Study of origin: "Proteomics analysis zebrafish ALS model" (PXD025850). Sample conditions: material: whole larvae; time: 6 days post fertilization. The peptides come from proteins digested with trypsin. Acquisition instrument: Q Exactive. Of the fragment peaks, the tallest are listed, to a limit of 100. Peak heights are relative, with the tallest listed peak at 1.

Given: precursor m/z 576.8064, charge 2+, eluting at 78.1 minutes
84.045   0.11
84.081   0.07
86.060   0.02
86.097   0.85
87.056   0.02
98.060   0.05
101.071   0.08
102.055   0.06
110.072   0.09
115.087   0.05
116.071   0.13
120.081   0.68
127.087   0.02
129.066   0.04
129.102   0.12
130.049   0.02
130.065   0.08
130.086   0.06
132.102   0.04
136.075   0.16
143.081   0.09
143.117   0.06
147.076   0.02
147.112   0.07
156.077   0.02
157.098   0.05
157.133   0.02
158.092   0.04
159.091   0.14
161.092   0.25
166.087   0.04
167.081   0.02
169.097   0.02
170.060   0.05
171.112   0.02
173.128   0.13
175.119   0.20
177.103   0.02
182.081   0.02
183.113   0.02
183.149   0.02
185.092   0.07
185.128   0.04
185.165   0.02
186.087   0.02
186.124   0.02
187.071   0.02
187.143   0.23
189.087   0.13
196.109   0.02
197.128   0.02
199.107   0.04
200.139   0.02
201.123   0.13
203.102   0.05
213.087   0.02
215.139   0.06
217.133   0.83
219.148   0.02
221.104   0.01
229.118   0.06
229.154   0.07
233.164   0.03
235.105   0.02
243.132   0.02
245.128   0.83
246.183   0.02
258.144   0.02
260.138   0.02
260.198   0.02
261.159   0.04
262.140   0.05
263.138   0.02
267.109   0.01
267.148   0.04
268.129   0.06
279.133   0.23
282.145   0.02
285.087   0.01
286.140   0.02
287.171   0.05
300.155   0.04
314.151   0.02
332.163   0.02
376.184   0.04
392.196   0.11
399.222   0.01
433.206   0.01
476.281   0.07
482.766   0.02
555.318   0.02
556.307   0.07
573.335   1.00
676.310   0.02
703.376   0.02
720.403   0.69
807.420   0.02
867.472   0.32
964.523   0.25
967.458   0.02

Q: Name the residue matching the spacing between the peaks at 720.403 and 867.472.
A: The residue mass of phenylalanine (F) is 147.068, which matches the gap of 147.069.

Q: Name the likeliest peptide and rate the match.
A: TSPFFPTTVR (confidence 99%)

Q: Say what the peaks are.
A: [(175.119, "y1"), (476.281, "y4"), (573.335, "y5"), (287.171, "y5^2+"), (720.403, "y6"), (867.472, "y7"), (964.523, "y8"), (482.766, "y8^2+"), (189.087, "b2"), (286.140, "b3"), (433.206, "b4"), (158.092, "y1-NH3"), (556.307, "y5-NH3"), (703.376, "y6-NH3"), (268.129, "b3-H2O"), (161.092, "a2"), (258.144, "a3"), (282.145, "internal PTT-H2O"), (300.155, "internal PTT"), (314.151, "internal SPF-H2O"), (332.163, "internal SPF"), (392.196, "internal PFF"), (399.222, "internal PTTV"), (120.081, "F immonium")]

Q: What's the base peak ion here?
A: m/z 573.335 is assigned as y5, that is, the last 5 residues (PTTVR), charge 1+.